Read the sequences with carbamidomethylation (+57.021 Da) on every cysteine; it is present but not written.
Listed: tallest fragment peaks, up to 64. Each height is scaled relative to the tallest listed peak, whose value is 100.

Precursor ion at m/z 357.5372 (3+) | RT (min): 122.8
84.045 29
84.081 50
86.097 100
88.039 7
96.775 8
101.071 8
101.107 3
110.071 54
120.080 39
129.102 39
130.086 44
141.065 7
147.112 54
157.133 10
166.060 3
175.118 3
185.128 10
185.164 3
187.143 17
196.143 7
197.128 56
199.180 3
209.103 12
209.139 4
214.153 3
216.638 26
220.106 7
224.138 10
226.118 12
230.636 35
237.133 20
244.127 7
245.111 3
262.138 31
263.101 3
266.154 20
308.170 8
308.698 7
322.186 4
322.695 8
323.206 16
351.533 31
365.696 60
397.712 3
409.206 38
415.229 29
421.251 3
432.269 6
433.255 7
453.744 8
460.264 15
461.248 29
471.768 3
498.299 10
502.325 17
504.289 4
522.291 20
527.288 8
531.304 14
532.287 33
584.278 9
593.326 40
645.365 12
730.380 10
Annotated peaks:
ion	m/z
immonium L/I	86.097
y6^2	365.696
y1	147.112
immonium H	110.071
immonium K-NH3	84.081
y1-NH3	130.086
y5	593.326
immonium F	120.080
y1-H2O	129.102
y3	409.206
b4-H2O^2	230.636
b5-NH3	532.287
y2	262.138
prec-H2O^3	351.533
y7^2	415.229
b4-NH3	461.248
immonium Q-NH3	84.045
y4	522.291
internal VH	237.133
b5-H2O^2	266.154
b3-H2O	323.206
b4-H2O	460.264
b5-H2O	531.304
internal HA	209.103
b6-NH3	645.365
internal AL	185.128
y6	730.380
internal AL-CO	157.133
b2-H2O	224.138
b6-H2O^2	322.695
a1	101.071
internal VHA	308.170
b8-H2O^2	453.744
y2-H2O	244.127
immonium D	88.039
internal VH-CO	209.139
internal HAL	322.186
y2-NH3	245.111
y8^2	471.768
a2	214.153
internal LVHA	421.251
internal FD	263.101
immonium K	101.107
Best hit: QLVHALFDK (near certain)
Modified residues: none
Cleavages seen: 8 of 8
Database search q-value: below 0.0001
Precursor neutral mass: 1069.590 Da
Residues the ladder does not order: none

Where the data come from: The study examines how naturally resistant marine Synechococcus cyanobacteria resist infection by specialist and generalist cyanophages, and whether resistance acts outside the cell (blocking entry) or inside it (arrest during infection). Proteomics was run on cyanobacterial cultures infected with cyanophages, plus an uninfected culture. The sample: organism: Synechococcus; treatment: cyanophage infection. Digestion of the proteins employed trypsin. The peptide ions were fragmented by HCD; the mass spectrometer was Q Exactive.